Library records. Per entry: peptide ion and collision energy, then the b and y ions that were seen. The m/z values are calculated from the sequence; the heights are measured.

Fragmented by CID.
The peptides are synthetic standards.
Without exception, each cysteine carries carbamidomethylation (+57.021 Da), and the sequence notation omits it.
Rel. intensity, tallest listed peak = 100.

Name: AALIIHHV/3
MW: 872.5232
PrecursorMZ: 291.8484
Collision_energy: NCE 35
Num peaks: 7
143.081 13 b2
309.690 4 y5^2+
366.232 100 y6^2+
378.729 3 b7^2+
392.204 2 y3
401.750 39 y7^2+
505.288 4 y4

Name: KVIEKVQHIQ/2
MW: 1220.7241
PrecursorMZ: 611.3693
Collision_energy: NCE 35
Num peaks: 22
228.171 2 b2
260.160 5 y2
341.255 3 b3
397.219 7 y3
413.263 1 b7^2+
441.246 1 y7^2+
470.297 5 b4
481.793 7 b8^2+
497.788 15 y8^2+
525.278 9 y4
538.335 100 b9^2+
547.322 23 y9^2+
598.392 6 b5
624.346 8 y5
697.461 8 b6
752.441 10 y6
825.519 7 b7
881.484 10 y7
962.578 13 b8
994.568 19 y8
1075.662 16 b9
1093.636 5 y9

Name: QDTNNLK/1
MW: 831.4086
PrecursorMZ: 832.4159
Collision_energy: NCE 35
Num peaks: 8
260.197 1 y2
374.240 6 y3
459.183 2 b4
488.283 5 y4
573.226 4 b5
589.330 100 y5
686.310 22 b6
704.357 6 y6

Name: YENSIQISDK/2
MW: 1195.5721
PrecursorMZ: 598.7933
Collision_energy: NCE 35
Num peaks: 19
262.140 3 y2
293.113 33 b2
349.172 24 y3
395.719 2 y7^2+
407.156 8 b3
452.740 9 y8^2+
462.256 21 y4
494.188 8 b4
517.262 6 y9^2+
590.314 100 y5
607.272 2 b5
703.398 18 y6
735.331 5 b6
790.430 22 y7
848.415 13 b7
904.473 96 y8
935.447 3 b8
1033.516 6 y9
1050.474 5 b9

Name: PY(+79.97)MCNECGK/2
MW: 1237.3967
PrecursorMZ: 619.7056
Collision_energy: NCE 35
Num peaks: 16
204.134 7 y2
341.090 54 b2
364.165 39 y3
384.144 2 y6^2+
472.130 23 b3
493.208 11 y4
571.179 7 y8^2+
607.250 18 y5
632.161 14 b4
746.204 17 b5
767.281 35 y6
875.246 27 b6
898.322 100 y7
1035.277 10 b7
1092.298 5 b8
1141.351 26 y8

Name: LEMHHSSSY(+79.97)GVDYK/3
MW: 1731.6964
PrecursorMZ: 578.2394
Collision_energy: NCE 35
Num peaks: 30
213.105 2 y3^2+
243.134 7 b2
310.176 37 y2
324.650 3 b5^2+
368.166 2 b6^2+
374.174 2 b3
411.682 3 b7^2+
425.203 2 y3
455.198 5 b8^2+
456.181 4 y7^2+
499.697 5 y8^2+
511.233 4 b4
524.271 3 y4
543.213 8 y9^2+
605.223 7 b10^2+
611.742 5 y10^2+
648.292 3 b5
654.758 10 b11^2+
680.272 5 y11^2+
712.271 100 b12^2+
735.324 4 b6
745.792 35 y12^2+
793.803 3 b13^2+
810.313 8 y13^2+
822.356 2 b7
824.323 3 y6
909.388 1 b8
911.355 6 y7
998.387 2 y8
1222.478 2 y10

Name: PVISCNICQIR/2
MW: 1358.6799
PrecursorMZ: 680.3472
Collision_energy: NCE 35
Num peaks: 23
197.128 9 b2
288.203 7 y2
310.213 13 b3
397.245 7 b4
402.213 2 y6^2+
416.262 17 y3
482.229 7 y7^2+
525.745 5 y8^2+
557.275 7 b5
576.292 52 y4
582.287 27 y9^2+
631.821 3 y10^2+
671.318 47 b6
689.376 13 y5
784.402 18 b7
803.419 26 y6
944.433 7 b8
963.450 28 y7
1050.482 100 y8
1072.491 8 b9
1163.566 67 y9
1185.575 19 b10
1262.634 3 y10

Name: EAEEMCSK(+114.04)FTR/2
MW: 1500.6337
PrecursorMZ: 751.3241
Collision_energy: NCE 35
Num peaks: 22
276.167 18 y2
330.130 7 b3
376.706 1 y5^2+
423.235 54 y3
456.721 4 y6^2+
459.172 8 b4
522.242 19 y7^2+
586.763 10 y8^2+
590.213 10 b5
613.744 3 b9^2+
651.284 33 y9^2+
664.268 1 b10^2+
665.373 26 y4
686.803 44 y10^2+
837.275 3 b7
912.436 100 y6
1043.476 65 y7
1079.413 11 b8
1172.519 24 y8
1226.482 7 b9
1301.561 5 y9
1327.529 11 b10

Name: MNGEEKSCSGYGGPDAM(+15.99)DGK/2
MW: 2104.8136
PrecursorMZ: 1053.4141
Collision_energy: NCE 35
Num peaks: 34
319.161 22 y3
466.197 17 y4
513.714 9 y10^2+
537.234 61 y5
652.261 4 y6
665.756 4 y13^2+
749.313 30 y7
776.324 22 b7
806.335 17 y8
820.819 13 b16^2+
837.840 26 y16^2+
863.356 35 y9
902.362 4 y17^2+
930.872 39 y18^2+
936.355 30 b8
951.851 35 b18^2+
980.361 4 b19^2+
987.894 30 y19^2+
1023.387 48 b9
1026.420 96 y10
1083.441 22 y11
1170.473 39 y12
1243.472 48 b11
1300.493 9 b12
1330.504 22 y13
1357.515 35 b13
1417.536 48 y14
1545.631 22 y15
1569.594 100 b15
1640.632 22 b16
1674.673 4 y16
1787.667 4 b17
1860.737 4 y18
1902.694 26 b18